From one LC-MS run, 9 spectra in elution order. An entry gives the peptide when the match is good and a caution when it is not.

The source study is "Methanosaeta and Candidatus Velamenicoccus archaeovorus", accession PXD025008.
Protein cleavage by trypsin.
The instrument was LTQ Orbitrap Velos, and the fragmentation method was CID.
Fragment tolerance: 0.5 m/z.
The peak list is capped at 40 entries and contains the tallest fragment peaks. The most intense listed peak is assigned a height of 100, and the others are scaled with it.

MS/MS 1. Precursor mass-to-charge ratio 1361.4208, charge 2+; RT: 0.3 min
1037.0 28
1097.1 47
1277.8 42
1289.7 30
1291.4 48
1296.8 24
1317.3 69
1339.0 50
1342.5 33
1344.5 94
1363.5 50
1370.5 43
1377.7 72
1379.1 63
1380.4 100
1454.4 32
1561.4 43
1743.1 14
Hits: unassigned

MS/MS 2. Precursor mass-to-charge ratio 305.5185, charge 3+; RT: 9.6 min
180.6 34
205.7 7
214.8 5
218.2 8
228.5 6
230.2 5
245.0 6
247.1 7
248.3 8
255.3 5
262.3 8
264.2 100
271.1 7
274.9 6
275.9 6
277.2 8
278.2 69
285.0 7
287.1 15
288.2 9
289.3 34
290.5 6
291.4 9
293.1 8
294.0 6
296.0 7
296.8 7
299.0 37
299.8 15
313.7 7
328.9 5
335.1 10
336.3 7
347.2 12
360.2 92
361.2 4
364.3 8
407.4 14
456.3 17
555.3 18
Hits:
  VTGAILAGGR - 45%
Fragment ions: y4 at 360.2, b6^2 at 278.2, y4^2 at 180.6, y3 at 289.3, b6 at 555.3, y5-17 at 456.3, a3 at 230.2, y4 isotope at 361.2

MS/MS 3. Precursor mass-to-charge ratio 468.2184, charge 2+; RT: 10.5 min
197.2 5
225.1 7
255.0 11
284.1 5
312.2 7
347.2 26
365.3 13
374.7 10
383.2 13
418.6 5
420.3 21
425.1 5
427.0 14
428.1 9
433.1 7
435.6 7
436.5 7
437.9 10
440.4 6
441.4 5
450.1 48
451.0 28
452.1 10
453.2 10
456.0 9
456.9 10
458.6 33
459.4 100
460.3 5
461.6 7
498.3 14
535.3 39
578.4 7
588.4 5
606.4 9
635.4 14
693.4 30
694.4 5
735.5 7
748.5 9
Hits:
  EISADGSEK - 90%
Modifications: none
Elemental formula: C37H62N10O18
Precursor error: -2.3 ppm
Intensity explained: 46%
Fragment ions: precursor-18^2 at 459.4, y5 at 535.3, y7 at 693.4, y7^2 at 347.2, y4 at 420.3, b5-18 at 498.3, b4-18 at 383.2, y6 at 606.4, b2-18 at 225.1, b3-18 at 312.2, y6-18 at 588.4, y7 isotope at 694.4

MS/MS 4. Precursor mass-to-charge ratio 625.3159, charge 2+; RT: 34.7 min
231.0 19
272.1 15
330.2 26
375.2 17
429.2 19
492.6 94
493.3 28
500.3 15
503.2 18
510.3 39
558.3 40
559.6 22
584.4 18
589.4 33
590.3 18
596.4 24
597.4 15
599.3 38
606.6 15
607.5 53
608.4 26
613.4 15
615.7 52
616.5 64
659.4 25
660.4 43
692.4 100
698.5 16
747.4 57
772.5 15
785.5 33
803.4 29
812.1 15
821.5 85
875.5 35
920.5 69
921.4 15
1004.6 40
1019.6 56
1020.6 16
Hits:
  MVVVEPQEYR - 90%
Modifications: none
Elemental formula: C55H88N14O17S
Precursor error: -0.0 ppm
Intensity explained: 42%
Fragment ions: y5 at 692.4, y6 at 821.5, y7 at 920.5, precursor-18^2 at 616.5, y8 at 1019.6, b5 at 558.3, y8^2 at 510.3, y6-18 at 803.4, b3 at 330.2, b4 at 429.2, b2 at 231.0, y8 isotope at 1020.6, y7 isotope at 921.4

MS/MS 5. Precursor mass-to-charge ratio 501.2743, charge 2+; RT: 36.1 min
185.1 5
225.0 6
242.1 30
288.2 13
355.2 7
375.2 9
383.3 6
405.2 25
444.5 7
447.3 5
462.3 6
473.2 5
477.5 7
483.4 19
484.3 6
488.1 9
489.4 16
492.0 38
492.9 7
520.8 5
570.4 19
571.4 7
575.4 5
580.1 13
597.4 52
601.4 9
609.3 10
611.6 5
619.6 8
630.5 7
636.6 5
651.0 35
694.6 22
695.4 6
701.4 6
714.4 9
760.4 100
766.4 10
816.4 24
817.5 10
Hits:
  IQYPPDIR - 75%
Fragment ions: y6 at 760.4, y5 at 597.4, precursor-18^2 at 492.0, b2 at 242.1, b3 at 405.2, y4-17 at 483.4, y2 at 288.2, b6 at 714.4, b2-17 at 225.0

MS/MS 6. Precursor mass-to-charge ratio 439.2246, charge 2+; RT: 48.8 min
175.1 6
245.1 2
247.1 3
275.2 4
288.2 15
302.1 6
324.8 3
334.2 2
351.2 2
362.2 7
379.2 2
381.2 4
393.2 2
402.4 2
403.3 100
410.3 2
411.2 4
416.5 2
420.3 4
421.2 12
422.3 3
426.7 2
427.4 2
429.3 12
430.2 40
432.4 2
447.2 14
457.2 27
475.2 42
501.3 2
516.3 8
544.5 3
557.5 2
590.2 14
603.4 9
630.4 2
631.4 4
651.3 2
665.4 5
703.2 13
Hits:
  [-17.0265]-QYSIDLR - 80%
Fragment ions: y3 at 403.3, b4 at 475.2, precursor-18^2 at 430.2, b4-18 at 457.2, y2 at 288.2, b5 at 590.2, a4 at 447.2, b6 at 703.2, y5 at 603.4, y4 at 516.3, b3 at 362.2, y1 at 175.1, y5^2 at 302.1, b2 at 275.2, a2 at 247.1, a3 at 334.2

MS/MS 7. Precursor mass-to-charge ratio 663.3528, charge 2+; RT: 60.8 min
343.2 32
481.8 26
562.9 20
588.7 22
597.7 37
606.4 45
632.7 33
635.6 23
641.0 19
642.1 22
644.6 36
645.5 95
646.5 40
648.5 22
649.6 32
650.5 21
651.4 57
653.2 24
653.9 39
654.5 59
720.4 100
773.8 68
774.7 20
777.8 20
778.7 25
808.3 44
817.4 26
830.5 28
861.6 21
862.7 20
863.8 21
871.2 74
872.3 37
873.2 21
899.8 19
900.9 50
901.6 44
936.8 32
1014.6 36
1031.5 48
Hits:
  TIYVEPGTAVYI - 40%
Fragment ions: y7 at 720.4, precursor-18^2 at 654.5, b10 at 1031.5, b5 at 606.4, b8 at 861.6

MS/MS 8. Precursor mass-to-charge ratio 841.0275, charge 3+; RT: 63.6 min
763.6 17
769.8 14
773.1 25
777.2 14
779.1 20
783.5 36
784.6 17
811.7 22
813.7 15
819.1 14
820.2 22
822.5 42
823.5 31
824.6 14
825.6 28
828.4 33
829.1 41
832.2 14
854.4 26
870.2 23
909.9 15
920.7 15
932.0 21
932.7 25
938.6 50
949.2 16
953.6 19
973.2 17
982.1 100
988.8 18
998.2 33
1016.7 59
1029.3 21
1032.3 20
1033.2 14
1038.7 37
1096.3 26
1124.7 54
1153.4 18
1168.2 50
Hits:
  DASGDISGYTFHMADVATDNYDR - 98%
Modifications: none
Elemental formula: C106H153N29O41S
Precursor error: +4.3 ppm
Intensity explained: 44%
Fragment ions: y17^2 at 982.1, y20^2 at 1124.7, y16^2 at 938.6, y21^2 at 1168.2, y18^2 at 1038.7, y6 at 783.5, y14^2 at 828.4, y7 at 854.4, y19^2 at 1096.3, b17^2 at 870.2, y8 at 953.6, y6 isotope at 784.6, b18^2 at 920.7

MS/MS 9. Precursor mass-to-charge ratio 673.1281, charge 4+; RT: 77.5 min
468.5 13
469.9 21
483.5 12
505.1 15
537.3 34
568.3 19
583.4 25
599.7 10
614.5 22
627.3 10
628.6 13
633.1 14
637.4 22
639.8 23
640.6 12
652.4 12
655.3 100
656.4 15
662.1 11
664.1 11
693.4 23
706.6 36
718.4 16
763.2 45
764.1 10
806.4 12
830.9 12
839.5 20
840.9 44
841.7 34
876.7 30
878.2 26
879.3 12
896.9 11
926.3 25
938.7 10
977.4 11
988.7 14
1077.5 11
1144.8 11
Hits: no reliable match